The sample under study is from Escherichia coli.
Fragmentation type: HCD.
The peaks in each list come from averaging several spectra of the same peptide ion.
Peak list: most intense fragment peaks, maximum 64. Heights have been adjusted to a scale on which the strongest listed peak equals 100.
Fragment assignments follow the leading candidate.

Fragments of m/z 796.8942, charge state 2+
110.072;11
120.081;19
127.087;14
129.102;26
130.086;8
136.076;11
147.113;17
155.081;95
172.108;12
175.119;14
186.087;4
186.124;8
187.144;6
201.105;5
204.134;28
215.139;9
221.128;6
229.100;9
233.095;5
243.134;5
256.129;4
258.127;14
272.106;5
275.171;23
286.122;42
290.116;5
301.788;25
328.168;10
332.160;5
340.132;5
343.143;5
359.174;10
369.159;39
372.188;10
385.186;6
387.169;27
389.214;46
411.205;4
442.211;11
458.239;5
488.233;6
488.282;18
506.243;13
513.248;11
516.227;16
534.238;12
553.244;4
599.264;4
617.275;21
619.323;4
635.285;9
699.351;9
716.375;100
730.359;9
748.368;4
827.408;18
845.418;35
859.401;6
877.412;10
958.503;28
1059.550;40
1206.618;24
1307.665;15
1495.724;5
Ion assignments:
716.375  y7
155.081  b2
389.214  y4
286.122  b3
1059.550  y10
369.159  b4-H2O
845.418  y8
958.503  y9
204.134  y2
387.169  b4
129.102  y1-H2O
1206.618  y11
275.171  y3
617.275  b6-H2O
120.081  Imm-F
488.282  y5
827.408  y8-H2O
147.113  y1
516.227  b5-H2O
1307.665  y12
258.127  a3
127.087  a2
506.243  a5
534.238  b5
513.248  int(PMVNA)
442.211  int(PMVN)
877.412  b8
328.168  int(PMV)
372.188  y4-NH3
359.174  a4
635.285  b6
229.100  int(PM)
699.351  y7-NH3
215.139  int(TI)
730.359  b7-H2O
186.124  y2-H2O
130.086  y1-NH3
859.401  b8-H2O
187.144  int(TI-CO)
290.116  int(GMT)
243.134  int(IE)
233.095  int(MT)
1495.724  y14
201.105  int(PM-CO)
272.106  int(GMT-H2O)
748.368  b7
619.323  y6
186.087  int(NA)
Top candidate: PGMTFTIEPMVNAGK (confident, 99%)
Formula: C70H113N17O21S2
Theoretical neutral mass: 1591.7738 Da
Cleavages seen: 14 of 14
Source protein: Methionine aminopeptidase (map, P0AE18)
Protein positions: 197-211
Residues whose order the peaks leave open: none